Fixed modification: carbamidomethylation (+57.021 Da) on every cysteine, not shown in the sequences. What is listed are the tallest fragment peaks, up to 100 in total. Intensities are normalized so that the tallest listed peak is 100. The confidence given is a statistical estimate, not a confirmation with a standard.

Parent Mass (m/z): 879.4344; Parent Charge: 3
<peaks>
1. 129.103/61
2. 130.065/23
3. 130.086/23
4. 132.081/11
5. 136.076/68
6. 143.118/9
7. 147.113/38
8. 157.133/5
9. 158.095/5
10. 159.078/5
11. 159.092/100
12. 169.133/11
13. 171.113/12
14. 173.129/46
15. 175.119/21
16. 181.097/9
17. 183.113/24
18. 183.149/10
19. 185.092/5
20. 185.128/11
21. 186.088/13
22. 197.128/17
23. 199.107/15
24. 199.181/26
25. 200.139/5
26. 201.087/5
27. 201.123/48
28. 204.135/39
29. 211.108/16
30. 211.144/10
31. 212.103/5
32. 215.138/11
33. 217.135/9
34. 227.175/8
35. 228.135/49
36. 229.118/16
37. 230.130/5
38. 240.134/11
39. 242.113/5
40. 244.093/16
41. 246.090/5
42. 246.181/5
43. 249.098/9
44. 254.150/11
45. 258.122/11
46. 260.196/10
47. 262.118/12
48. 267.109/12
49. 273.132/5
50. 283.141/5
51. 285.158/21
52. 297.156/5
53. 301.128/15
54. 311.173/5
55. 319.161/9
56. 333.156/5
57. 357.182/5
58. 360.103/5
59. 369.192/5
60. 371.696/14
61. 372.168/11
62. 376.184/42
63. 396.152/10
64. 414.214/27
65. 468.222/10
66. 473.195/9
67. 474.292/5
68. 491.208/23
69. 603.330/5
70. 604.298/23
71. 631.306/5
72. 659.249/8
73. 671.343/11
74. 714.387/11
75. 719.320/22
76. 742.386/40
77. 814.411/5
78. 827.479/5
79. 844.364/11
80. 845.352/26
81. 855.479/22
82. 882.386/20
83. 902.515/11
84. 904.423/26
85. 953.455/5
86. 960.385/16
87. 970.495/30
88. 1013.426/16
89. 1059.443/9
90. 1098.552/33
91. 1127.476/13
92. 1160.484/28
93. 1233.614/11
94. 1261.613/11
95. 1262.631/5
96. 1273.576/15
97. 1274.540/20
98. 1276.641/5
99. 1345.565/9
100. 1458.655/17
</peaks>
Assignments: 147.113 is y1 +K, 246.181 is y2 +V, 474.292 is y4 +DL, 603.330 is y5 +E, 904.423 is y8 +GED, 1276.641 is y12, 357.182 is b3 +RAE, 671.343 is b6 +ISN, 742.386 is b7 +A, 371.696 is b7^2, 855.479 is b8 +I, 970.495 is b9 +D, 1098.552 is b10 +Q, 1261.613 is b11 +Y, 631.306 is b11^2, 129.103 is y1-18, 130.086 is y1-17, 953.455 is b9-17, 714.387 is a7, 1233.614 is a11, 360.103 is DED internal, 136.076 is imm Y
Top candidate: RAEISNAIDQYVTGTIGEDEDLVK (99%)
Mods: none
Elemental formula: C112H182N30O43
Theoretical neutral mass: 2635.2977 Da
Cleavages seen: 13 of 23
Species: Felis catus
Observed mass: 2635.281 Da
Order not fixed by the main ion series: R1-E3, I4-N6, T13-I16, G17-D19, D21-L22
Looks chimeric with: LNWAFNMYDLDGDGK [z=2] - 204.135 is y2, 228.135 is b2, 319.161 is y3, 376.184 is y4, 414.214 is b3, 491.208 is y5, 604.298 is y6, 719.320 is y7, 882.386 is y8, 1013.426 is y9, 1274.540 is y11, 1345.565 is y12

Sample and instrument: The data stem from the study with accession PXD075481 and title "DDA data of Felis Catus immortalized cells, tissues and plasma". Organism: Felis catus. Sample conditions: material: brain tissue; health: healthy. Digested with trypsin. Acquisition details: instrument Q Exactive HF, fragmentation HCD.